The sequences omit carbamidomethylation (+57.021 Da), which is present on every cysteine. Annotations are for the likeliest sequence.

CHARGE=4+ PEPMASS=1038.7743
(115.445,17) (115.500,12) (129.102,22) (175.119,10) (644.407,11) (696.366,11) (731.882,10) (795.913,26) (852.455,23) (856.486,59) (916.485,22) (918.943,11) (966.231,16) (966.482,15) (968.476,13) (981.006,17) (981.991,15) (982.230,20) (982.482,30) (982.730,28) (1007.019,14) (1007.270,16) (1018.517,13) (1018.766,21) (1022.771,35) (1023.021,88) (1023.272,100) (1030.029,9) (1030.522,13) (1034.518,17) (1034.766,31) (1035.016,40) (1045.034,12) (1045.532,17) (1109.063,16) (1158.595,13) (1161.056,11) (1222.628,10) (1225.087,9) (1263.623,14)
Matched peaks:
175.119	y1
644.407	y6
696.366	b11 2+
731.882	b12 2+
795.913	b13 2+
852.455	b14 2+
856.486	y8
916.485	b15 2+
918.943	y16 2+
968.476	y17 2+
981.006	b16 2+
1022.771	precursor-CH4SO 4+
1023.021	precursor-CH4SO 4+ iso1
1023.272	precursor-CH4SO 4+ iso2
1034.518	precursor-NH3 4+
1034.766	precursor-NH3 4+ iso1
1035.016	precursor-NH3 4+ iso2
1045.034	b17 2+
1045.532	b17 2+ iso1
1109.063	b18 2+
1158.595	b19 2+
1161.056	y20 2+
1222.628	b20 2+
1225.087	y21 2+
Ranked matches:
* KVHEEEIRELQAQLQEQQVQVEM[Oxidation]DM[Oxidation]SKPDLTAALR - 90%
Theoretical neutral mass: 4151.0627 Da
Share of listed intensity explained: 69%
Cleavages seen: 13 of 34
Organism: Homo sapiens
Neutral mass: 4151.068 Da

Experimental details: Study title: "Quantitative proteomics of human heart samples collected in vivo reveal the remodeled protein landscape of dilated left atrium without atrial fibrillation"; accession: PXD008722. Organism: Homo sapiens. Recorded for this sample: material: right atrium biopsy; clinical group: mitral valve regurgitation; fraction: 2. Cleaved with trypsin. Instrument and fragmentation method: Q Exactive, HCD.